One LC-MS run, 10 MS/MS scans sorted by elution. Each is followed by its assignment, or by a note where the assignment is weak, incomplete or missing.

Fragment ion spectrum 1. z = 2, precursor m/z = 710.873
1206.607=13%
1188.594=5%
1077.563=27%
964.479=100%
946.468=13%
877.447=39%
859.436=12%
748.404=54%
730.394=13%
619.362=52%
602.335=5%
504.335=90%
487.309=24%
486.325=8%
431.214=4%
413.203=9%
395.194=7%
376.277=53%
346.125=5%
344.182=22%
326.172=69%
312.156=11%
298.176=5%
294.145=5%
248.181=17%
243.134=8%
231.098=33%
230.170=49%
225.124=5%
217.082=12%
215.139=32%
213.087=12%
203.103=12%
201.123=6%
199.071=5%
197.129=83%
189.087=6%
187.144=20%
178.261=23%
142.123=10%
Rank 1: ITELSEEDQK(+229.16) (99%)
Assigned peaks: 964.479 (y6), 504.335 (y2), 197.129 (b2-H2O), 326.172 (b3-H2O), 748.404 (y4), 376.277 (y1), 619.362 (y3), 230.170 (tag ion), 877.447 (y5), 231.098 (int(TE)), 215.139 (b2), 1077.563 (y7), 487.309 (y2-NH3), 344.182 (b3), 187.144 (a2), 730.394 (y4-H2O), 1206.607 (y8), 946.468 (y6-H2O), 217.082 (int(SE)), 859.436 (y5-H2O), 213.087 (int(TE-H2O)), 203.103 (int(TE-CO)), 243.134 (int(EL)), 486.325 (y2-H2O), 189.087 (int(SE-CO)), 201.123 (int(LS)), 602.335 (y3-NH3), 225.124 (int(EL-H2O)), 1188.594 (y8-H2O), 346.125 (int(SEE)), 199.071 (int(SE-H2O)), 431.214 (int(TELS))

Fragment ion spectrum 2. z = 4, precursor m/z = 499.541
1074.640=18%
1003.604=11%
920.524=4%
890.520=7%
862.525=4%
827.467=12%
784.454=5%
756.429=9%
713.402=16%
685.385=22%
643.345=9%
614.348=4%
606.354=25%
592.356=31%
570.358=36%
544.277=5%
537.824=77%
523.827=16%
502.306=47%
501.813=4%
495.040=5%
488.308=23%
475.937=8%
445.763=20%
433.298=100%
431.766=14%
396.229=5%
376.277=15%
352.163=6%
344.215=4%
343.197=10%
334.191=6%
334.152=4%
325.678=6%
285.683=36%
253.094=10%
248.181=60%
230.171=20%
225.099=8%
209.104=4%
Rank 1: (+229.16)-FPVVTIMGHVDHGK(+229.16) (75%)
Assigned peaks: 433.298 (y2), 570.358 (y3), 285.683 (y3++), 685.385 (y4), 230.171 (tag ion), 376.277 (y1), 343.197 (y4++), 253.094 (int(DH)), 225.099 (int(DH-CO)), 352.163 (int(HVD)), 334.191 (y4-H2O++), 784.454 (y5), 495.040 (precursor-H2O++++)

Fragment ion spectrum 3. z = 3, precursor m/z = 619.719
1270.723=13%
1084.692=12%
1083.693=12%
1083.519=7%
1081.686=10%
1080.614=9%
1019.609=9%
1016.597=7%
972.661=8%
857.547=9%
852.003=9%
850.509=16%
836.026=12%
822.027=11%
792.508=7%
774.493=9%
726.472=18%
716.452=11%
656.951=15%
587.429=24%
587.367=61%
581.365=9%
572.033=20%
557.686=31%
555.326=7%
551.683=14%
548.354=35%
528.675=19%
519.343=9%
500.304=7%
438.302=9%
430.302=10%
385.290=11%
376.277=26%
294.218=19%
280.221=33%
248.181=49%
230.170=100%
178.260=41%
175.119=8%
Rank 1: (+229.16)-K(+229.16)PISAK(+229.16)PSSSAP (75%)
Assigned peaks: 230.170 (tag ion), 587.429 (b1), 294.218 (b1++), 656.951 (b6++), 1270.723 (y11), 836.026 (b10++), 792.508 (b9++)

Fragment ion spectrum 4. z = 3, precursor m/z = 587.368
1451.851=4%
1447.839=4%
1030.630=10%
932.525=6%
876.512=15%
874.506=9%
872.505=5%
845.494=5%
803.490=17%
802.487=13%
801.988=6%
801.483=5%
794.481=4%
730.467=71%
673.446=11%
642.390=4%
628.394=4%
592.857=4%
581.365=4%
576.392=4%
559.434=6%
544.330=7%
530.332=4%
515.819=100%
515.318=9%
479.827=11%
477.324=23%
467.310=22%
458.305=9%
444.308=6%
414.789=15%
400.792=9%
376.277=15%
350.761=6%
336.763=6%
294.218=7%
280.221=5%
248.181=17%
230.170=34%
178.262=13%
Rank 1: (+229.16)-K(+229.16)LQSN(+0.98)GPVTK(+229.16) (99%)
Assigned peaks: 515.819 (b5++), 730.467 (y5), 230.170 (tag ion), 477.324 (y2), 414.789 (b3++), 376.277 (y1), 673.446 (y4), 1030.630 (b5), 458.305 (b4++), 544.330 (b6++), 294.218 (b1++), 350.761 (b2++), 559.434 (a1), 932.525 (y7), 845.494 (y6), 581.365 (precursor-H2O+++), 592.857 (b7++), 642.390 (b8++), 576.392 (y3)

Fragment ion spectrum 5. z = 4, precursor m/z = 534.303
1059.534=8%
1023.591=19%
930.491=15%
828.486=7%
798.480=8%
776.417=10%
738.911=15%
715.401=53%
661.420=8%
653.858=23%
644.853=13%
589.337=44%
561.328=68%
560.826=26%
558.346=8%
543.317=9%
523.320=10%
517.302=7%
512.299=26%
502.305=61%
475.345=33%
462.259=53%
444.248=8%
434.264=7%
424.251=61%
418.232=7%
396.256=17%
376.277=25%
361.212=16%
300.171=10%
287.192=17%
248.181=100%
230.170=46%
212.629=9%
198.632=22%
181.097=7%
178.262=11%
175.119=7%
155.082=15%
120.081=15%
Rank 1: (+229.16)-ALGDQLEGHSRNHLK(+229.16) isolated at M+1 (35%)
Assigned peaks: 561.328 (y7++ isotope), 230.170 (tag ion), 589.337 (y8++), 560.826 (y7++), 376.277 (y1), 653.858 (y9++), 644.853 (y9-H2O++)

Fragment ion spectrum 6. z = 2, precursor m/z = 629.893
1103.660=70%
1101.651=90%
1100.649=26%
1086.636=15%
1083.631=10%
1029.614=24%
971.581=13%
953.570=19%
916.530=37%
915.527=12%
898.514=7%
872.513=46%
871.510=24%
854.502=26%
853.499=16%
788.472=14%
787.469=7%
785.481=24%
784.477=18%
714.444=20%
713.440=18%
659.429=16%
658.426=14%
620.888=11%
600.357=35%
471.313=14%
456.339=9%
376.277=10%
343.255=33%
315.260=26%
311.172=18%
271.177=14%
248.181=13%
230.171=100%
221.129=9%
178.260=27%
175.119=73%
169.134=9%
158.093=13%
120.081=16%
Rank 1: (+229.16)-LQELASVLR isolated at M+1 (99%)
Assigned peaks: 230.171 (tag ion), 175.119 (y1), 872.513 (b6 isotope), 916.530 (y8 isotope), 600.357 (b3), 343.255 (b1), 854.502 (b6-H2O isotope), 315.260 (a1), 785.481 (b5 isotope), 871.510 (b6), 714.444 (b4 isotope), 713.440 (b4), 784.477 (b5), 659.429 (y6 isotope), 853.499 (b6-H2O), 471.313 (b2), 658.426 (y6), 271.177 (y2-NH3), 788.472 (y7 isotope), 158.093 (y1-NH3), 915.527 (y8), 787.469 (y7)

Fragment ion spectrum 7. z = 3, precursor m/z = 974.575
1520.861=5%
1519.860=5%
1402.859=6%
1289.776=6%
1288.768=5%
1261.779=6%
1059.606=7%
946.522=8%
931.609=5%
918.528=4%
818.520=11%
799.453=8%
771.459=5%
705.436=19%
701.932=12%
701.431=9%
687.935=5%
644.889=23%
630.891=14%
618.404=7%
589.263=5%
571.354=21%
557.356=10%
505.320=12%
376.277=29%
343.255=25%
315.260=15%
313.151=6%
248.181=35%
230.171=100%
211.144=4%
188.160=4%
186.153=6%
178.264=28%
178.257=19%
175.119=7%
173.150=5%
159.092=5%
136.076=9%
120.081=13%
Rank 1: (+229.16)-LPTK(+229.16)NEFIPTNFEILSLEK(+229.16) isolated at M+1 (99%)
Assigned peaks: 230.171 (tag ion), 376.277 (y1), 343.255 (b1), 644.889 (b7++), 571.354 (b6++), 705.436 (y4), 315.260 (a1), 120.081 (F immonium), 701.932 (b8++ isotope), 505.320 (y2), 818.520 (y5), 701.431 (b8++), 946.522 (y14-NH3++), 799.453 (int(PTK(+229.16)NE)), 618.404 (y3), 313.151 (int(PTN)), 1289.776 (b7 isotope), 1520.861 (y11 isotope), 1288.768 (b7), 589.263 (int(PTNFE)), 931.609 (y6), 1519.860 (y11)

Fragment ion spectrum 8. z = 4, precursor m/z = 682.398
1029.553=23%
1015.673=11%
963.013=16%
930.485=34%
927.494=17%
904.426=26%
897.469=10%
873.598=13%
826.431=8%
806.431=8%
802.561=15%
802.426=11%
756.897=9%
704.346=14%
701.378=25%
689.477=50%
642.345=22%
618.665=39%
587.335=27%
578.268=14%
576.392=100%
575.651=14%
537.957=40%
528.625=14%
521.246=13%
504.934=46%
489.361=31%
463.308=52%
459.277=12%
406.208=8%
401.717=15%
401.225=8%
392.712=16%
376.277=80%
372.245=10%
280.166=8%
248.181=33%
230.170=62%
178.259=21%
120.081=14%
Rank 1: (+229.16)-Q(-17.03)FTDAEHNK(+229.16)VLEALLSLK(+229.16) (70%)
Assigned peaks: 576.392 (y3), 376.277 (y1), 230.170 (tag ion), 689.477 (y4), 504.934 (b9+++), 537.957 (b10+++), 618.665 (b12+++), 489.361 (y2), 904.426 (b6), 642.345 (b13+++), 927.494 (b12++), 963.013 (b13++), 802.561 (y5), 575.651 (b11+++), 704.346 (b4), 578.268 (b8++), 120.081 (F immonium), 521.246 (b7++), 873.598 (y6), 756.897 (b9++), 806.431 (b10++)

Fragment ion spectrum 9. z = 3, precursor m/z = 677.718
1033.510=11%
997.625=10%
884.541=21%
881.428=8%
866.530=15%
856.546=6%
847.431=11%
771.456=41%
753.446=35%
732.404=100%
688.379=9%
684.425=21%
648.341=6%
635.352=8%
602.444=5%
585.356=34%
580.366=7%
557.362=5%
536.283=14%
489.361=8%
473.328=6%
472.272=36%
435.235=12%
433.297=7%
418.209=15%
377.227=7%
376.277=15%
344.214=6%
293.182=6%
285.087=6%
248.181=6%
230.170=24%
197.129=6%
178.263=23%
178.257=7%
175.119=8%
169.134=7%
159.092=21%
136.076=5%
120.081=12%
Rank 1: (+229.16)-NQIVSLLWDPVTPYR isolated at M+1 (99%)
Assigned peaks: 732.404 (y6), 771.456 (b5), 472.272 (b2), 753.446 (b5-H2O), 585.356 (b3), 230.170 (tag ion), 159.092 (W immonium), 684.425 (b4), 884.541 (b6), 418.209 (y3-NH3), 866.530 (b6-H2O), 536.283 (y4), 435.235 (y3), 1033.510 (y8), 847.431 (y7), 997.625 (b7), 175.119 (y1), 635.352 (y5), 169.134 (int(PV-CO)), 856.546 (a6), 197.129 (int(PV)), 344.214 (b1), 557.362 (a3), 136.076 (Y immonium)

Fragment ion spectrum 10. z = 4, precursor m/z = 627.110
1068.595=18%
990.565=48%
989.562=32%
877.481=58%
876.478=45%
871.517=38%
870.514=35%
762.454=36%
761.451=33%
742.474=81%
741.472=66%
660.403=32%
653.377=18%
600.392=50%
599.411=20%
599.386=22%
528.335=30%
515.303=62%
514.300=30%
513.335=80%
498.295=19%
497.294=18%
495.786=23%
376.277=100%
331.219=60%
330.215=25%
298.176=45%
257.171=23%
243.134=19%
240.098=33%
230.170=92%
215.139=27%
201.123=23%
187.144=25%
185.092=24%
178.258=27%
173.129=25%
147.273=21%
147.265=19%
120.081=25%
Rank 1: (+229.16)-TPSLLEQ(+0.98)SITTIIDTFHK(+229.16) isolated at M+2 (80%); or (+229.16)-TPSLLEQSITTIIDTFHK(+229.16) isolated at M+3 (10%)
The extra dalton could be deamidation or an isotope peak.
Assigned peaks for the leading candidate: 376.277 (y1), 230.170 (tag ion), 742.474 (b5 isotope), 513.335 (y2), 741.472 (b5), 515.303 (b3), 331.219 (b1), 877.481 (y5 isotope), 990.565 (y6 isotope), 298.176 (int(PSL)), 876.478 (y5), 871.517 (b6 isotope), 762.454 (y4 isotope), 870.514 (b6), 761.451 (y4), 989.562 (y6), 660.403 (y3), 215.139 (int(IT)), 120.081 (F immonium), 187.144 (int(IT-CO)), 173.129 (int(SL-CO)), 185.092 (int(PS)), 257.171 (y2++), 201.123 (int(SL)), 243.134 (int(LE)), 497.294 (b3-H2O)

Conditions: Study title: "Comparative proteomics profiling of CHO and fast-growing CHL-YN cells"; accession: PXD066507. Sampled organism(s): Cricetulus griseus. Experimental condition: tmt channels: CHO-K1-IgG cells, CHL-YN-IgG cells, lung tissue (triplicates); fraction: 24. Proteins were proteolysed with trypsin. These are HCD spectra acquired on Orbitrap Fusion Lumos.